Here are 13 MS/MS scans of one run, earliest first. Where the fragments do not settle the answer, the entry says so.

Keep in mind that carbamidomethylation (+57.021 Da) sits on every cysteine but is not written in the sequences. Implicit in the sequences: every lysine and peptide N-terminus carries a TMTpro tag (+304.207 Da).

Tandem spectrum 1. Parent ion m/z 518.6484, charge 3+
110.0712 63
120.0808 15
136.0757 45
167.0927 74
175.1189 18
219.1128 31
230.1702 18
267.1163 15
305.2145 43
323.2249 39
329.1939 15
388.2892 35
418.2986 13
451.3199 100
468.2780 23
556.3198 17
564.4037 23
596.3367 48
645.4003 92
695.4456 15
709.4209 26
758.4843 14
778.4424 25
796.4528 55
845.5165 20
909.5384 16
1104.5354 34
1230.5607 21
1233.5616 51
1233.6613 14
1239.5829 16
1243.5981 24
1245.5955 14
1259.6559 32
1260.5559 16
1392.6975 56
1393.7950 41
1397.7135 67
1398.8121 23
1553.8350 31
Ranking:
1. AGIYSGHLK: 60%
Ion assignments: 451.32 y(1), 564.40 y(2), 758.48 y(4), 845.52 y(5), 709.42 b(4), 796.45 b(5), 778.44 b(5)-18, 110.07 imm. H, 136.08 imm. Y, 305.21 intact tag

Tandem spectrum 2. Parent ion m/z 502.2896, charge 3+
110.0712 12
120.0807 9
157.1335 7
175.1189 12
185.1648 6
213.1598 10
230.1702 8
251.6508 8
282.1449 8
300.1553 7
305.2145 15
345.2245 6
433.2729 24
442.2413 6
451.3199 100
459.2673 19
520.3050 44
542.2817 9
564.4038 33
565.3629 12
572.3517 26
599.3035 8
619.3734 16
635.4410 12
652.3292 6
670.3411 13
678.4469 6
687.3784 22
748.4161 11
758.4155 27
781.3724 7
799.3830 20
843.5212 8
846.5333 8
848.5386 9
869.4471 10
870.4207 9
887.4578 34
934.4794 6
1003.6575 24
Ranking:
1. MMMTAALK: 75%
Ion assignments: 451.32 y(1), 564.40 y(2), 635.44 y(3), 799.38 b(4), 870.42 b(5), 781.37 b(4)-18, 670.34 a(3), 305.21 intact tag

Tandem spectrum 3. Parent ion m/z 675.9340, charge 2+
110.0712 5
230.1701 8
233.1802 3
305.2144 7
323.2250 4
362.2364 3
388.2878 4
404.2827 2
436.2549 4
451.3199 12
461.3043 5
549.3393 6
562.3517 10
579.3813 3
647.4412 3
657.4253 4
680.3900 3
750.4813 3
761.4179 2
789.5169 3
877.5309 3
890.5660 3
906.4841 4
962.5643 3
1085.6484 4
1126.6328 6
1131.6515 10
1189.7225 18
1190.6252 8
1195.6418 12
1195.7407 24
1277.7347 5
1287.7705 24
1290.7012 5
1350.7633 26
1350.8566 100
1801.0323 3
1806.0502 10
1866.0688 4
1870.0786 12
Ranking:
1. GVTLPGAK: 75%
Ion assignments: 451.32 y(1), 579.38 y(3), 789.52 y(5), 890.57 y(6), 362.24 b(1), 461.30 b(2), 562.35 b(3), 657.43 b(4)-18, 1350.86 parent, 305.21 intact tag

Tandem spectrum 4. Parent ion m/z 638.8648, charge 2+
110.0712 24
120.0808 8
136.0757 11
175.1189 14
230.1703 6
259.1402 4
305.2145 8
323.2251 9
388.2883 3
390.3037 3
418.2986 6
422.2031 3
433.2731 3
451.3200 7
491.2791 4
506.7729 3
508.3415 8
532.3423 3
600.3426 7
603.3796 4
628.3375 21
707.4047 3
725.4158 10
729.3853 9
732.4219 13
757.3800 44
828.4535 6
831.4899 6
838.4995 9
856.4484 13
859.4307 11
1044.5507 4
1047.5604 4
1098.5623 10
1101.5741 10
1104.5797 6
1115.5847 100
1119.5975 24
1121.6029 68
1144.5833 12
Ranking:
1. IGYSLYTR: 90%
Precursor mass error: +0.2 ppm
Ion assignments: 175.12 y(1), 859.43 y(7), 418.30 b(1), 725.42 b(4), 838.50 b(5), 259.14 y(2)-17, 422.20 y(3)-17, 707.40 b(4)-18, 390.30 a(1), 136.08 imm. Y, 305.21 intact tag

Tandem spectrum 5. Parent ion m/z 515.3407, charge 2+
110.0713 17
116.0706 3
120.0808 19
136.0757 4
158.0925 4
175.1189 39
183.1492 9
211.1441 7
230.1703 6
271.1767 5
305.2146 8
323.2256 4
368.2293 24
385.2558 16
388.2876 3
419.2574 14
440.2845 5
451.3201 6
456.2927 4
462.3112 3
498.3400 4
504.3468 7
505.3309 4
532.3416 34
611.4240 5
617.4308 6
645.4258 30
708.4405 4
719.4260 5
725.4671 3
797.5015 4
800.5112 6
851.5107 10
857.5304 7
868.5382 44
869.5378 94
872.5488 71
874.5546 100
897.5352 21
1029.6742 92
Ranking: unassigned

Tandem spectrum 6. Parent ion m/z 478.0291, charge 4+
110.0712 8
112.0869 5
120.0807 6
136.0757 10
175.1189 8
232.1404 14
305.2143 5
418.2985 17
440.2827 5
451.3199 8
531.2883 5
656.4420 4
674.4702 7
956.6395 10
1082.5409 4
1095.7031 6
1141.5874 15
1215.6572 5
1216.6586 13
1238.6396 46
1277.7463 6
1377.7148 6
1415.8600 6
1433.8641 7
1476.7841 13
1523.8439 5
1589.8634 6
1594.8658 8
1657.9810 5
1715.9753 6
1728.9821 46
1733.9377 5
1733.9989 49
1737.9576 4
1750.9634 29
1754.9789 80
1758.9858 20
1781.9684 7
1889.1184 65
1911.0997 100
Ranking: no confident match

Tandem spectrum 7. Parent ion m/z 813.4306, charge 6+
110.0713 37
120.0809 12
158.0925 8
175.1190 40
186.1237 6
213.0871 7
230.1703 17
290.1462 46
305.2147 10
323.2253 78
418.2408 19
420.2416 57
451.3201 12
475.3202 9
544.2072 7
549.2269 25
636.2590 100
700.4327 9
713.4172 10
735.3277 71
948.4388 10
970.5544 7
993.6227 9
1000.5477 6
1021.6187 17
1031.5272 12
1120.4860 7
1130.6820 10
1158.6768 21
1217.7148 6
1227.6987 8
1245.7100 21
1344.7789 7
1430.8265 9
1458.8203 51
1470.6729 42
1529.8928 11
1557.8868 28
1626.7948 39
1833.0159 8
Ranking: no confident match

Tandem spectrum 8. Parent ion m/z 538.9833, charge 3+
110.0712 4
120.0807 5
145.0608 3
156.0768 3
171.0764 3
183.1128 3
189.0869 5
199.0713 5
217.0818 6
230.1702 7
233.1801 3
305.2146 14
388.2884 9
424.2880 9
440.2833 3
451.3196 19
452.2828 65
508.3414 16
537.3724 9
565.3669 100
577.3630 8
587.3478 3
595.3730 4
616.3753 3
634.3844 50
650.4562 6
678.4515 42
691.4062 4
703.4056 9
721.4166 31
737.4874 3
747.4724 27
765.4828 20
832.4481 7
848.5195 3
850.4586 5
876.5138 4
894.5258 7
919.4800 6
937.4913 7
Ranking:
1. VAFEADLGGK: 50%
Ion assignments: 451.32 y(1), 508.34 y(2), 565.37 y(3), 678.45 y(4), 937.49 b(6), 919.48 b(6)-18, 120.08 imm. F, 305.21 intact tag

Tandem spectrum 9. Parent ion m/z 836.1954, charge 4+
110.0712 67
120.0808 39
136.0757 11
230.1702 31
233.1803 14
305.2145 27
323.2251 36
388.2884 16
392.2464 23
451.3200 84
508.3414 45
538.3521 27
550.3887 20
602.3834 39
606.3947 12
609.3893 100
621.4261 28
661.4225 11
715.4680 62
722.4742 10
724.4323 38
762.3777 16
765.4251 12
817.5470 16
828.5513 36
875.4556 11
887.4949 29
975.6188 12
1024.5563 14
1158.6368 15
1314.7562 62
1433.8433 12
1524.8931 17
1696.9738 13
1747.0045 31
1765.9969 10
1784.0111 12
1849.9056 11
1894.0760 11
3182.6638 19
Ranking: no reliable match

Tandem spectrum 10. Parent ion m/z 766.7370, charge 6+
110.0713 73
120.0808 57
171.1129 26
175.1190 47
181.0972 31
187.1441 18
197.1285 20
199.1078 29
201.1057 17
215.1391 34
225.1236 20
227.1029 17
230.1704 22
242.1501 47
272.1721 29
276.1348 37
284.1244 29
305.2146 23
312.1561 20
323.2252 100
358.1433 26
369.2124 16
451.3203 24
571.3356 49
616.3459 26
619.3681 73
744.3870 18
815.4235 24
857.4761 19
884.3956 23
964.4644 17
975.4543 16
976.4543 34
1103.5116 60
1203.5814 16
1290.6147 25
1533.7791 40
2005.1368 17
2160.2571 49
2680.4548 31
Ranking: not identified

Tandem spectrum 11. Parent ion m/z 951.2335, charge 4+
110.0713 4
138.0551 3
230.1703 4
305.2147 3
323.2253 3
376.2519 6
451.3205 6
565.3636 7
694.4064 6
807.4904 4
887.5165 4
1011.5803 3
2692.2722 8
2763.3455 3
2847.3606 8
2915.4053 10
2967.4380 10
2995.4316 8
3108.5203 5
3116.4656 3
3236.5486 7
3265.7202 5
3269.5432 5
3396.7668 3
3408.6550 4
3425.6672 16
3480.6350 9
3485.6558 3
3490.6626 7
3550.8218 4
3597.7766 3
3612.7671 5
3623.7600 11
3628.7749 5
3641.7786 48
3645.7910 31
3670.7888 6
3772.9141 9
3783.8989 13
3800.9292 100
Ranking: no peptide assigned

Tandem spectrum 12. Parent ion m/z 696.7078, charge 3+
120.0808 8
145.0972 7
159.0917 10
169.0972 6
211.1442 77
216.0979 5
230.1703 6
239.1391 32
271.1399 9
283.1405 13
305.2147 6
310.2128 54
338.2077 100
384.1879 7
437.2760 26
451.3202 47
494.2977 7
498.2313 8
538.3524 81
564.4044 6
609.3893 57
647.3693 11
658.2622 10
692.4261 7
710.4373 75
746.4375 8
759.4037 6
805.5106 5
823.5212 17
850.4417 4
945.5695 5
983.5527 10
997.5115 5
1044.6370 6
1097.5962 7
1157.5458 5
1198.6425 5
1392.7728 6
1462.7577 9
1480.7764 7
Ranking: no reliable match
Part of the spectrum fits: NLDVWCFDVFSLNR (3+, m/z 697.02): 647.37 b(3), 746.44 b(4), 850.44 y(7), 997.51 y(8), 1157.55 y(9)

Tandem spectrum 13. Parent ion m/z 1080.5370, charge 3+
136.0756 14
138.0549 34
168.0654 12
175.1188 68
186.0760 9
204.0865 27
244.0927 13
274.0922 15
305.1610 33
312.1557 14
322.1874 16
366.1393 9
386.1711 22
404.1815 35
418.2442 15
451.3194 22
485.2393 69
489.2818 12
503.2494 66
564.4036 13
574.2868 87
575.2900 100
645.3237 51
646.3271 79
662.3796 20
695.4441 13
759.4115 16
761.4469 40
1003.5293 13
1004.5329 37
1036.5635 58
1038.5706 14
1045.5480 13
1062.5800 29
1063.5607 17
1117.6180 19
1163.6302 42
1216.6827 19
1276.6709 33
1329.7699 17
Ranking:
1. ATQGVQDIVLPPTTVGPEADDMEEFYI: 60%
Ion assignments: 662.38 b(4), 761.45 b(5), 1004.53 b(7), 1117.62 b(8), 1216.68 b(9), 1329.77 b(10), 136.08 imm. Y

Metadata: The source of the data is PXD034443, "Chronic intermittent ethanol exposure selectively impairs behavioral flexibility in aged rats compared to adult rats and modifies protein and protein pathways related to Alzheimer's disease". The sample derives from Rattus norvegicus. Sample conditions: material: hippocampus; time: young adult (8 weeks old at start); tmt mix: ethanol gavage and water gavage rats; fraction: 14. Protease used: trypsin. The instrument was Q Exactive HF.